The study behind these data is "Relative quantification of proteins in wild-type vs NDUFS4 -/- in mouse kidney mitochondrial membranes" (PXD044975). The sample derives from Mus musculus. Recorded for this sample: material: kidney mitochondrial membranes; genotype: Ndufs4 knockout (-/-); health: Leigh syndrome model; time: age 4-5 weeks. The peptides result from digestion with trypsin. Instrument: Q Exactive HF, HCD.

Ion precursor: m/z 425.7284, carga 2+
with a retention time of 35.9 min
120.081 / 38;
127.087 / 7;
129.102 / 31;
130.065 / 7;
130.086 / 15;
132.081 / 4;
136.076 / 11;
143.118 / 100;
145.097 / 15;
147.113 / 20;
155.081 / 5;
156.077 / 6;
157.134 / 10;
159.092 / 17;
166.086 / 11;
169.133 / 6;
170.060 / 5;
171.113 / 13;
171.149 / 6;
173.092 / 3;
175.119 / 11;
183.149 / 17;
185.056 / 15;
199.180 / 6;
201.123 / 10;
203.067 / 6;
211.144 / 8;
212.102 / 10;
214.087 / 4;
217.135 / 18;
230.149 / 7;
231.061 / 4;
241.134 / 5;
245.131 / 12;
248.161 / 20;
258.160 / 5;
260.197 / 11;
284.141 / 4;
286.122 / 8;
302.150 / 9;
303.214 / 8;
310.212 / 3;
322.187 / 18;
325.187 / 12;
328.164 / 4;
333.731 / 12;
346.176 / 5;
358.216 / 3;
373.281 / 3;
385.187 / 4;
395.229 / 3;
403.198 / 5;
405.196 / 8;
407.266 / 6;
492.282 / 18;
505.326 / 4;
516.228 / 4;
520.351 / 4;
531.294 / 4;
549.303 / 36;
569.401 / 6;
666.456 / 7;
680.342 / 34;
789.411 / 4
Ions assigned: 120.08 (immonium F), 127.09 (int GP-CO), 129.10 (y1-H2O+), 130.09 (y1-NH3+), 143.12 (a2+), 147.11 (y1+), 155.08 (int GP), 171.11 (b2+), 217.14 (int LM-CO), 230.15 (y2-H2O+), 245.13 (int LM), 248.16 (y2+), 284.14 (b3-H2O+), 286.12 (int MGP), 302.15 (b3+), 328.16 (int PFT-H2O), 346.18 (int PFT), 395.23 (y3+), 403.20 (int GPFT), 492.28 (y4+), 531.29 (y5-H2O+), 549.30 (y5+), 680.34 (y6+)
Call: GLMGPFTK (prob. 0.99)
Mods: none; Chemical formula: C39H63N9O10S; From protein: Alpha-aminoadipic semialdehyde synthase, mitochondrial (Aass, Q99K67); Taxon: Mus musculus